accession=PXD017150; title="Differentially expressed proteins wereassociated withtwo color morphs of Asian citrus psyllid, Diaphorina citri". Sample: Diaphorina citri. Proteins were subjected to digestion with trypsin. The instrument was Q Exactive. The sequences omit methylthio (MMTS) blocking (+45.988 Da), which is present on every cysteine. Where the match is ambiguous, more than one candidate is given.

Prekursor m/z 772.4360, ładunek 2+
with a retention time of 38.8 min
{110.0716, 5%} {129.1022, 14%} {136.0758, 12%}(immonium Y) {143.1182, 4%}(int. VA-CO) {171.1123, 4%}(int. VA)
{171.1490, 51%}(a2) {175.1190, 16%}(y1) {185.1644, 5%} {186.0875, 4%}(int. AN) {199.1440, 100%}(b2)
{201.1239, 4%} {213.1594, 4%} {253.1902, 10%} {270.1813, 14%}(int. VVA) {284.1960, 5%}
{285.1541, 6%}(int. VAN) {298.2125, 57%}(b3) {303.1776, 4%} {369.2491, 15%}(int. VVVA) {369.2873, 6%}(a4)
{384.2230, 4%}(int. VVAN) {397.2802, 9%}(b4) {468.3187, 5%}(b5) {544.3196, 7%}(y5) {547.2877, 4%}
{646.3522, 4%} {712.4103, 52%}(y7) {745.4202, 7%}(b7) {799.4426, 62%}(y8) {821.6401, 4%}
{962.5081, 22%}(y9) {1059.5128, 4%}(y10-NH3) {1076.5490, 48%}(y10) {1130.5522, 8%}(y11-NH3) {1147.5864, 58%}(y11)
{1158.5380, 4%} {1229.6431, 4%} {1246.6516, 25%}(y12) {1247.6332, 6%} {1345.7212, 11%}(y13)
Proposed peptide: VVVVANYSPAGNVVR [very high]
PTMs: none; Error: +3.6 ppm; Intensity explained: 89%; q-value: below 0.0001; Species: Diaphorina citri; Order not shown by the fragments: P9-A10, G11-V14